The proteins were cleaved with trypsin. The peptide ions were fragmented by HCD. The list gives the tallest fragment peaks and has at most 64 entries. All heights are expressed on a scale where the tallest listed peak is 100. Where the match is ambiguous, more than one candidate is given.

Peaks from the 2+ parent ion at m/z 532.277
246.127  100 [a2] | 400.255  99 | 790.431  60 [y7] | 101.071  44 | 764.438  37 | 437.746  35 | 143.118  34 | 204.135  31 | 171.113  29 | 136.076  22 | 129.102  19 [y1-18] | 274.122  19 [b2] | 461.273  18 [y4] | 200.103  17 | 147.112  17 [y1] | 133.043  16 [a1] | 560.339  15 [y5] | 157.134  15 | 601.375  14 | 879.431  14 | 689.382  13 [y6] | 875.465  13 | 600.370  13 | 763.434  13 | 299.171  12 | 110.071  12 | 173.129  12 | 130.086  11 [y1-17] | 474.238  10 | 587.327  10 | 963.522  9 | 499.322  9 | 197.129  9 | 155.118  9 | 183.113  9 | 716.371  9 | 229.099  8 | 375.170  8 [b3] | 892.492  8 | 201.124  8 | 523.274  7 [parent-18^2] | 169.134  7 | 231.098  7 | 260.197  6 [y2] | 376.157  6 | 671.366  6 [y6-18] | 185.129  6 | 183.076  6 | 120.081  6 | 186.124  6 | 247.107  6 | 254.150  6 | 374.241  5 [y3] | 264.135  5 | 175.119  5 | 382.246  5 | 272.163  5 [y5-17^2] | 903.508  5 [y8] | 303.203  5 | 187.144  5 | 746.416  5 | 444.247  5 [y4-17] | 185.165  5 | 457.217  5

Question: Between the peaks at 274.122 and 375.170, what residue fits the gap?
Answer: The residue mass of threonine (T) is 101.048, which matches the gap of 101.048.

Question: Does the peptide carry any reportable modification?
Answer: Reportable modification: yes; carbamidomethylation on C1.

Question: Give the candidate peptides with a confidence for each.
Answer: C(+57.02)LTEVSNLK
Reliability: near certain
Close rivals: none in contention

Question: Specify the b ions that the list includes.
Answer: b2 and b3.